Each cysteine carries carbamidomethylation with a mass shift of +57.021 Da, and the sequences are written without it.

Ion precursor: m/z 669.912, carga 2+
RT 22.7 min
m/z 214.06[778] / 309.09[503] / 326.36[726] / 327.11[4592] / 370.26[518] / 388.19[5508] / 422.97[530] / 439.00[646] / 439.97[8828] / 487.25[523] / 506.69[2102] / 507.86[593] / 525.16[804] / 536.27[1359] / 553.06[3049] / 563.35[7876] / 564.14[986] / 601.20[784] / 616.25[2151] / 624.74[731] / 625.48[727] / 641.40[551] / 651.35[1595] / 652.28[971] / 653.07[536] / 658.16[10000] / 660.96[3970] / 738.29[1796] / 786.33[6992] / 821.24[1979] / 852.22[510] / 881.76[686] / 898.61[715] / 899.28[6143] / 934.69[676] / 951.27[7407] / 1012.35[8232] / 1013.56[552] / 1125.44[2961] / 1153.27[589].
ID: NVILIKGNVPGSK
Confidence: high
Modified residues: none
Elemental formula: C60H107N17O17
Calculated mass: 1337.8031 Da
Backbone bonds with an ion: 8 of 12
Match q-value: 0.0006
Organism: Trichococcus patagoniensis
Residues whose order the peaks leave open: N1-V2, P10-K13
Assignments: y7 at 658.16; b4 at 439.97; y10 at 1012.35; y11++ at 563.35; b9 at 951.27; y8 at 786.33; y9 at 899.28; y4 at 388.19; b3 at 327.11; parent-H2O++ at 660.96; b5 at 553.06; y11 at 1125.44; y10++ at 506.69; b7 at 738.29; b5-NH3 at 536.27; a5 at 525.16; y6 at 601.20; b2 at 214.06; b4-NH3 at 422.97; y5 at 487.25; b8 at 852.22; b3-H2O at 309.09

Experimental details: The sample is from Trichococcus patagoniensis. Conditions of this sample: strain: DSM 18806T; material: cells; treatment: growth at 0 °C; extract: French press lysate, in-gel tryptic digest; fraction: gel slice d. The proteins underwent trypsin digestion. Instrument used: LTQ Orbitrap. Fragmentation used: CID. The fragment scans are low resolution (about ±0.5 m/z).